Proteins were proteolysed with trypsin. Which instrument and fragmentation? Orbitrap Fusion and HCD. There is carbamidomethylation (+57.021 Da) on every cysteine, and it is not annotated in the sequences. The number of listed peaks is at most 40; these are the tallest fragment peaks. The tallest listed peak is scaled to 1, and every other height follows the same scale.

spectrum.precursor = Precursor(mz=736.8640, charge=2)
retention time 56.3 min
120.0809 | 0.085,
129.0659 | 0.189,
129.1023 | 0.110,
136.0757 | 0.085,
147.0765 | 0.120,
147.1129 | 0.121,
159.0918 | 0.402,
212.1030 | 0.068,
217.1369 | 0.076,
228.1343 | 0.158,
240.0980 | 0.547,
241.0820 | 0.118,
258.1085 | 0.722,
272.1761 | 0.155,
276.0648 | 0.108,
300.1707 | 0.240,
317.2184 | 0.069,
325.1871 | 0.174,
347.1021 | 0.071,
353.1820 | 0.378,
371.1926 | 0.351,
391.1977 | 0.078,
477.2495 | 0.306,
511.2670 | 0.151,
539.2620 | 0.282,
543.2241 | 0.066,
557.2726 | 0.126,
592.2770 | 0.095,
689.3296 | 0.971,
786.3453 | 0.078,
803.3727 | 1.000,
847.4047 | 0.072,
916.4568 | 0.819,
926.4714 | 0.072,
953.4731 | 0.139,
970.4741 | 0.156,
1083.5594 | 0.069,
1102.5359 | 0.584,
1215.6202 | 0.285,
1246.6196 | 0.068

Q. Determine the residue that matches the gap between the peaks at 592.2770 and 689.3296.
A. Measured gap 97.0526 versus residue mass 97.0528: a match to proline (P).

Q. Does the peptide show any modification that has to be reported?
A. No, nothing to report.

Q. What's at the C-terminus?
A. Lysine [K].

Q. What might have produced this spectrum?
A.
* EQLWINPDCGLK | 0.99

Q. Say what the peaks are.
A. y1-H2O = 129.1023, y1 = 147.1129, immonium W = 159.0918, int. NP = 212.1030, b2-H2O = 240.0980, b2-NH3 = 241.0820, b2 = 258.1085, int. LW-CO = 272.1761, int. DC = 276.0648, int. LW = 300.1707, y3 = 317.2184, int. INP = 325.1871, b3-H2O = 353.1820, b3 = 371.1926, y4 = 477.2495, int. WINP = 511.2670, b4-H2O = 539.2620, int. PDCGL = 543.2241, b4 = 557.2726, y5 = 592.2770, y6 = 689.3296, y7-NH3 = 786.3453, y7 = 803.3727, y8 = 916.4568, y9 = 1102.5359, y10 = 1215.6202
Probably mixed in: LNYLTLTDETYK (2+, m/z 737.38): b2 = 228.1343, b3 = 391.1977, y8 = 970.4741, y9 = 1083.5594, y10 = 1246.6196